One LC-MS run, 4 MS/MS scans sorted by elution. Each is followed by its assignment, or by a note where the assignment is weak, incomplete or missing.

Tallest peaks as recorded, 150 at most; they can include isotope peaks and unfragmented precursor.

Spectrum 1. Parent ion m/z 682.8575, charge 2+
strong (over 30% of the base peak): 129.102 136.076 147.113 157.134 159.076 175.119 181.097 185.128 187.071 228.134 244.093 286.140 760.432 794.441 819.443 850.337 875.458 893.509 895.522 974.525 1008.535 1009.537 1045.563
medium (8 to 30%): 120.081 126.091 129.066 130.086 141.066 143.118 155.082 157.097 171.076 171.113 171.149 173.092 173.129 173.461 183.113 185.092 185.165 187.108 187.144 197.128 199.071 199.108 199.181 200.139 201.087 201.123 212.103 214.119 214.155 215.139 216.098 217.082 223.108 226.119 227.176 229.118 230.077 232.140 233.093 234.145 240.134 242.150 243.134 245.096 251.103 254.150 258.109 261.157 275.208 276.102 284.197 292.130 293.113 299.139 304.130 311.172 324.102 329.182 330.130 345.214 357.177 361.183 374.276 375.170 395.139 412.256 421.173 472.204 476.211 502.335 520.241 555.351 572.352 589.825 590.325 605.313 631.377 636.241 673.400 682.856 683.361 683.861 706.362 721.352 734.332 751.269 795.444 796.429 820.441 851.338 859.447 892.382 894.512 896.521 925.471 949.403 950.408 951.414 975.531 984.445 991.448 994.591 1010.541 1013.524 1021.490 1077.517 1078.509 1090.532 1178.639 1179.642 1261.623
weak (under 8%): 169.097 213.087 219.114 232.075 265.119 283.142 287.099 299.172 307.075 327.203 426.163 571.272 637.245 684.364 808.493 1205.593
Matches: unassigned

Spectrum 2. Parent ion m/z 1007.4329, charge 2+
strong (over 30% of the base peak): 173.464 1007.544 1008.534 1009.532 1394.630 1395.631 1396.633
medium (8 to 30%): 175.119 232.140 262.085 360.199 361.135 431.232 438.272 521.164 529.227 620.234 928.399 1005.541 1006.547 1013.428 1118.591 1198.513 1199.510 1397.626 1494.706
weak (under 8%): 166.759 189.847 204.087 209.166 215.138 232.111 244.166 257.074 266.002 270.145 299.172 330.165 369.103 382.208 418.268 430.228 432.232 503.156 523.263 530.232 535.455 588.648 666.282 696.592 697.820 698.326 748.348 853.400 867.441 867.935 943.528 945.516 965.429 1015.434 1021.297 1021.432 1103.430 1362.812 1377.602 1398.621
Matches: {"SGDTC[Carbamidomethyl]VPVGQC[Carbamidomethyl]GC[Carbamidomethyl]LYQGR": "near certain, 99%"}
Mods: carbamidomethylation on C5, carbamidomethylation on C11 and carbamidomethylation on C13
Error: +0.5 ppm
Bonds covered: 10 of 17
Peptide ends: one end was not made by the enzyme
Peak identities:
ion	m/z
y12	1394.630
y12 isotope	1395.631
y12 2nd isotope	1396.633
y10	1198.513
y8	1013.428
y12 3rd isotope	1397.626
y10 isotope	1199.510
b5	521.164
b4	361.135
y3	360.199
y2	232.140
b6	620.234
y1	175.119
int. TC[Carbamidomethyl]	262.085
y12-NH3	1377.602
y12++ isotope	698.326
b5-H2O	503.156
y12++	697.820
int. PVGQ	382.208
y7	853.400
y4	523.263

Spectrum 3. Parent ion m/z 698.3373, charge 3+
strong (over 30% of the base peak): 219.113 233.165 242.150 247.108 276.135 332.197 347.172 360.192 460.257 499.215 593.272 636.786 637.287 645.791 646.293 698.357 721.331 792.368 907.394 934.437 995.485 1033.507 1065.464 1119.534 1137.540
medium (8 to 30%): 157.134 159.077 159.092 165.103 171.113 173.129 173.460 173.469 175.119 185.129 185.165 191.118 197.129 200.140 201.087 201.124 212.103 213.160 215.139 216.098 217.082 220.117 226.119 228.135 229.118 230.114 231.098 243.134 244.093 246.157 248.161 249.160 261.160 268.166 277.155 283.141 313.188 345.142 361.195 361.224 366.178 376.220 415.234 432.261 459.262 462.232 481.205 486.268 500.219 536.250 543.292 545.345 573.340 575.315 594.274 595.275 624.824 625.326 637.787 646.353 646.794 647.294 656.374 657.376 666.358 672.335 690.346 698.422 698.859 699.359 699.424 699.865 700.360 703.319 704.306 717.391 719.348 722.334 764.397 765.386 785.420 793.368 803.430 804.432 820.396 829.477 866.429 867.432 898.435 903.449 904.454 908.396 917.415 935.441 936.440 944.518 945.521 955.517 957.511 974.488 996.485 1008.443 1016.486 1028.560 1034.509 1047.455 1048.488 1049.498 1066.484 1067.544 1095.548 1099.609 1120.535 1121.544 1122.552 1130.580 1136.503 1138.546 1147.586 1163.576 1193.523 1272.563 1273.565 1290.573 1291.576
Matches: not identified

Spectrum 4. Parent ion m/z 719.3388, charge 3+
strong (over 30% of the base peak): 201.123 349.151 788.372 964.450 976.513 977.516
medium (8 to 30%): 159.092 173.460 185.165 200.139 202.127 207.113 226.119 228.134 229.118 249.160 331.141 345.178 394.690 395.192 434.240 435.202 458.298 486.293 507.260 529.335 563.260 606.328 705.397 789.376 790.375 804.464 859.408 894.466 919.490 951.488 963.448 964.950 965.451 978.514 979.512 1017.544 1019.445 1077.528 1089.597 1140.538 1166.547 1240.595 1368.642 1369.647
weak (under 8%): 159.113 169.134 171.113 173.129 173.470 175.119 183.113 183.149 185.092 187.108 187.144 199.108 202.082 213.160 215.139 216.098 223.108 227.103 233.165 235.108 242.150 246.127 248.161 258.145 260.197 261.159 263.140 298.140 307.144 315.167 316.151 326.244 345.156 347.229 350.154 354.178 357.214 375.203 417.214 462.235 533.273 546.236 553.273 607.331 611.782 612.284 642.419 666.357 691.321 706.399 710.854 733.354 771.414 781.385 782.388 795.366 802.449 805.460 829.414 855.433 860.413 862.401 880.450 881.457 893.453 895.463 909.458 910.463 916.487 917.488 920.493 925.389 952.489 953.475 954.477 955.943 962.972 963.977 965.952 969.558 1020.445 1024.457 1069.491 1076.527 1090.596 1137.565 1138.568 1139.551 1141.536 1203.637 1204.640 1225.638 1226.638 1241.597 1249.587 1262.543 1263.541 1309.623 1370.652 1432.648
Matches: {"DISGLTHGIGWC[Carbamidomethyl]APQQGAC[Carbamidomethyl]K": "near certain, 99%"}
Mods: carbamidomethylation on C12 and carbamidomethylation on C19
Error: +0.3 ppm
Bonds covered: 13 of 19
Peptide ends: one end was not made by the enzyme
Peak identities:
ion	m/z
a2	201.123
y7	788.372
y18++	964.450
b2	229.118
y18++ isotope	964.950
y7 isotope	789.376
y18++ 2nd isotope	965.451
y8	859.408
y7++	394.690
immonium W	159.092
b13	1368.642
y9	1019.445
b10	951.488
int. GIG	228.134
y7++ isotope	395.192
b9	894.466
a2 isotope	202.127
y4	435.202
y5	563.260
y7 2nd isotope	790.375
b13 isotope	1369.647
y8 isotope	860.413
b11	1137.565
b10 isotope	952.489
b8	781.385
y18++ 3rd isotope	965.952
y2	307.144
y5-NH3	546.236
y11	1262.543
y6	691.321
y9 isotope	1020.445
b3	316.151
b3-H2O	298.140
y13	1432.648
int. PQQ	354.178
b14++	733.354
y11 isotope	1263.541
b9 isotope	895.463
b11 isotope	1138.568
b13 2nd isotope	1370.652
b8 isotope	782.388
y18-NH3++	955.943
int. ISG	258.145

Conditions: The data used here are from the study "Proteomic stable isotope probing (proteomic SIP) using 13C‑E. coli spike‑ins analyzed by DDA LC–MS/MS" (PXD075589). Digestion protease: trypsin. Data were collected with HCD fragmentation on Orbitrap Fusion.